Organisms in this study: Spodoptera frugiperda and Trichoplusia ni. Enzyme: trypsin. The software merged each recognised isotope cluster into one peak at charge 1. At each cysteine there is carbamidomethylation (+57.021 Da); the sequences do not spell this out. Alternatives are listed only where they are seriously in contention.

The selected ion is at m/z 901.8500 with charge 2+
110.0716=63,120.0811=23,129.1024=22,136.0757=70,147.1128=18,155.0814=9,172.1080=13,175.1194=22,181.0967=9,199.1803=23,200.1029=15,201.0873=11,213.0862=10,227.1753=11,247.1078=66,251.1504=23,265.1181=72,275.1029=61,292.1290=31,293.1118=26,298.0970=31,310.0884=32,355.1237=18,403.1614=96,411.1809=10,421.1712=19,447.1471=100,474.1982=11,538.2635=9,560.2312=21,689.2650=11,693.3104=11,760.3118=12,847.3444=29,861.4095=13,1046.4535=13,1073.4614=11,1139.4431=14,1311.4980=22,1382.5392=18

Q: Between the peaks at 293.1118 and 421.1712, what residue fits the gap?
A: gap=128.0594; residue=glutamine (Q); residue mass=128.0586

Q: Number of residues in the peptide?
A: 15 amino acid residues.

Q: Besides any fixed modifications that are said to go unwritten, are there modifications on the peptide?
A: No, none.

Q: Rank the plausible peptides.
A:
1. EYQAGDYESAELHCM (near certain, 99%)

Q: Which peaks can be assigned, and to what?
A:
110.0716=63 immonium H,120.0811=23 n/a,129.1024=22 n/a,136.0757=70 immonium Y,147.1128=18 n/a,155.0814=9 n/a,172.1080=13 internal QA-28,175.1194=22 n/a,181.0967=9 n/a,199.1803=23 n/a,200.1029=15 internal QA,201.0873=11 internal AE,213.0862=10 n/a,227.1753=11 n/a,247.1078=66 n/a,251.1504=23 internal LH,265.1181=72 a2,275.1029=61 b2-18,292.1290=31 internal YQ,293.1118=26 b2,298.0970=31 internal HC,310.0884=32 y2,355.1237=18 n/a,403.1614=96 b3-18,411.1809=10 internal LHC,421.1712=19 b3,447.1471=100 y3,474.1982=11 b4-18,538.2635=9 n/a,560.2312=21 y4,689.2650=11 n/a,693.3104=11 n/a,760.3118=12 y6,847.3444=29 y7,861.4095=13 n/a,1046.4535=13 n/a,1073.4614=11 n/a,1139.4431=14 y9,1311.4980=22 y11,1382.5392=18 y12

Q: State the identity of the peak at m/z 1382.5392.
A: m/z 1382.5392 is labelled y12, which refers to the last 12 residues (AGDYESAELHCM), charge 1+.

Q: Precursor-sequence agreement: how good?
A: The theoretical m/z is 901.8535, which gives an error of -3.8 ppm.

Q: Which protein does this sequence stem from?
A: protein O-GlcNAc transferase (LOC118276516, A0A2H1VIU1, Spodoptera frugiperda), residues 58 to 72 (other genes whose proteins hold it: 1).

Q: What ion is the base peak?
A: The peak at m/z 447.1471 is the ion y3, which here means the last 3 residues (HCM), charge 1+.